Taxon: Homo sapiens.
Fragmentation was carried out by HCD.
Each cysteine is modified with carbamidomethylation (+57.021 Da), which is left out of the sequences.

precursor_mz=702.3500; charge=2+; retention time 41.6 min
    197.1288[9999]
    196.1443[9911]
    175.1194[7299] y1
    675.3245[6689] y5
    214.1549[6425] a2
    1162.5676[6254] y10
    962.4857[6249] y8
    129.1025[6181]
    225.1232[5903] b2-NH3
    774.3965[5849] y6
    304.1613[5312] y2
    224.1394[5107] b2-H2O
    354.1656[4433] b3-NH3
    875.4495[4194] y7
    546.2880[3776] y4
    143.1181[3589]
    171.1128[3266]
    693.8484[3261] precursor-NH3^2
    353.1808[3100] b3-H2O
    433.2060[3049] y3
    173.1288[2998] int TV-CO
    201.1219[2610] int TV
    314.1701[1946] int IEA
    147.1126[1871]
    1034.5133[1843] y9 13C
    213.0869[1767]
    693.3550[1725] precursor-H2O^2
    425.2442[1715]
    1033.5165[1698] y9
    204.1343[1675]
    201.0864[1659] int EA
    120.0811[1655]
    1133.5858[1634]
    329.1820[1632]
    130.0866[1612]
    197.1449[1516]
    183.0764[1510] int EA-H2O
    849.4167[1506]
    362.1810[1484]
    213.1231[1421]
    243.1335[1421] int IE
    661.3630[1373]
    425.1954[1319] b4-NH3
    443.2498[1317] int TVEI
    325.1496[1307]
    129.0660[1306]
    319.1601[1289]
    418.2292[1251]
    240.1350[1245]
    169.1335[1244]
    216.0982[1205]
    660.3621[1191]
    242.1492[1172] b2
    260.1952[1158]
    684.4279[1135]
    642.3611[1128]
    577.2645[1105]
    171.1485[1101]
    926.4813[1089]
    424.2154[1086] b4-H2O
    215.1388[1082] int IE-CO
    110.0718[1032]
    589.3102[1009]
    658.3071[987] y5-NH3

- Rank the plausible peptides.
  QIEASTVEIEER
Match probability: 0.90
Other contenders: nothing close

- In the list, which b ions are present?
  b2.